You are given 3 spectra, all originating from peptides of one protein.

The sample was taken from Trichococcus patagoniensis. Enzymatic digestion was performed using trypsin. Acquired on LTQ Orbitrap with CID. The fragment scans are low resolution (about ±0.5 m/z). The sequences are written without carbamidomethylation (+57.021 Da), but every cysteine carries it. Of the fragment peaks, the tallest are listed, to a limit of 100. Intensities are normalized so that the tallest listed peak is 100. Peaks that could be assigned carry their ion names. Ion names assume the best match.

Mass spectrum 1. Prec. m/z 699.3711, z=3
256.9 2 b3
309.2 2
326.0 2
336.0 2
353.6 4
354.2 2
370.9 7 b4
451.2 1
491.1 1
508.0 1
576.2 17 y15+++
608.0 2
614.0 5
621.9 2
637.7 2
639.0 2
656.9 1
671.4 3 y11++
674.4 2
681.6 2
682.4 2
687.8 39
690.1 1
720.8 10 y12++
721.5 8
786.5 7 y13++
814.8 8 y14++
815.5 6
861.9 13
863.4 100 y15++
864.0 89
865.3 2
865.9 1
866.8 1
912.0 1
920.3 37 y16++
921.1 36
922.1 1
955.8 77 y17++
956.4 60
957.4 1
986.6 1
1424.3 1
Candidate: GQANPGMVNQLLAQELEKR [99%]

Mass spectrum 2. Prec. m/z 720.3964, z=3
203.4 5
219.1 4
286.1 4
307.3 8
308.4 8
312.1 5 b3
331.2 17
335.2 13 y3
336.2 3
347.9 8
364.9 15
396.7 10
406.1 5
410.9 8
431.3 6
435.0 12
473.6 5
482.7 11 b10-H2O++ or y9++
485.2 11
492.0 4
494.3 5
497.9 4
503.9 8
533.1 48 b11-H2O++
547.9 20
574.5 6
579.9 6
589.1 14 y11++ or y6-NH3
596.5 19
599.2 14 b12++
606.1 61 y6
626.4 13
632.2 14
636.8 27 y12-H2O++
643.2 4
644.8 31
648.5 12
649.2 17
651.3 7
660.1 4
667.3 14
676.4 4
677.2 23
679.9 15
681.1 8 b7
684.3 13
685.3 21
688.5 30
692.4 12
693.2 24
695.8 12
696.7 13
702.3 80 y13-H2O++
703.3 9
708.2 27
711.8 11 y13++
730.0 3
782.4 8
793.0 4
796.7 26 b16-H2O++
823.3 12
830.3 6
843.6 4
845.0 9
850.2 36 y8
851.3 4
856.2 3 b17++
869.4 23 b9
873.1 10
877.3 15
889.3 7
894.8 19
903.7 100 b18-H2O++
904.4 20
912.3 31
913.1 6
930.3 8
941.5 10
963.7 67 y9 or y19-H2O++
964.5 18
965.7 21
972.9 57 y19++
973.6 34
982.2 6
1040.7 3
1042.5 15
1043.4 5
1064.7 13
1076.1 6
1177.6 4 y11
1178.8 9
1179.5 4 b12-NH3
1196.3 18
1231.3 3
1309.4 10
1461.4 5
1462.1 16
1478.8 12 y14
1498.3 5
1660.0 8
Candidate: LTPANLAGMITLIEDGTISTK [99%]

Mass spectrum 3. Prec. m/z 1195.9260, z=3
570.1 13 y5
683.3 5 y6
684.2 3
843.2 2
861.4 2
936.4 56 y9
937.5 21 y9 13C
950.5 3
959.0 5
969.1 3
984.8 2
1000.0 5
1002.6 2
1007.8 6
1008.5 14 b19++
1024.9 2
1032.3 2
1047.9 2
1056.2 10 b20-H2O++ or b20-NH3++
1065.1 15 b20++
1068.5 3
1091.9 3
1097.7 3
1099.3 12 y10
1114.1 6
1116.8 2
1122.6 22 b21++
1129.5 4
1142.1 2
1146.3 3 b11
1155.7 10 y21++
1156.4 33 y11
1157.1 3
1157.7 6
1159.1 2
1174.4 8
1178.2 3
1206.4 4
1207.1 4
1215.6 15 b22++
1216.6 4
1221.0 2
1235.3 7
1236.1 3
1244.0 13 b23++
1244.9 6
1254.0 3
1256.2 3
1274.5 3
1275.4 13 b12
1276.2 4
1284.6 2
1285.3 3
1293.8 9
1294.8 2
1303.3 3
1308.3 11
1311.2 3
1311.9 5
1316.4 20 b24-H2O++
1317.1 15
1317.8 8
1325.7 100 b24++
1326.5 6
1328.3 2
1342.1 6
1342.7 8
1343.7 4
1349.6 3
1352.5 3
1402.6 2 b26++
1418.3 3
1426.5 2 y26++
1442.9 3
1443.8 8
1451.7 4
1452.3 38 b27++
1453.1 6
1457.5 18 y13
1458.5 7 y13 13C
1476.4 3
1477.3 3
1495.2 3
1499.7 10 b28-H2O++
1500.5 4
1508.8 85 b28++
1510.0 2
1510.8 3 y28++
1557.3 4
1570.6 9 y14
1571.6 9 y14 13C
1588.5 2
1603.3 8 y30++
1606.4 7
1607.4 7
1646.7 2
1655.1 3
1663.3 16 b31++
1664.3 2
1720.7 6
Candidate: M(ox)FSPSPAHFGAEPNTNTNVIDWGYPGVLPVINK [99%]

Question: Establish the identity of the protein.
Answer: Aspartyl/glutamyl-tRNA(Asn/Gln) amidotransferase subunit B (gatB, A0A2T5IMB8).

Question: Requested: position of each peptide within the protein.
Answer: MFSPSPAHFGAEPNTNTNVIDWGYPGVLPVINK (21-53), LTPANLAGMITLIEDGTISTK (365-385), GQANPGMVNQLLAQELEKR (458-476).

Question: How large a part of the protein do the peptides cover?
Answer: Coverage by residue: 73 of 476 (15%).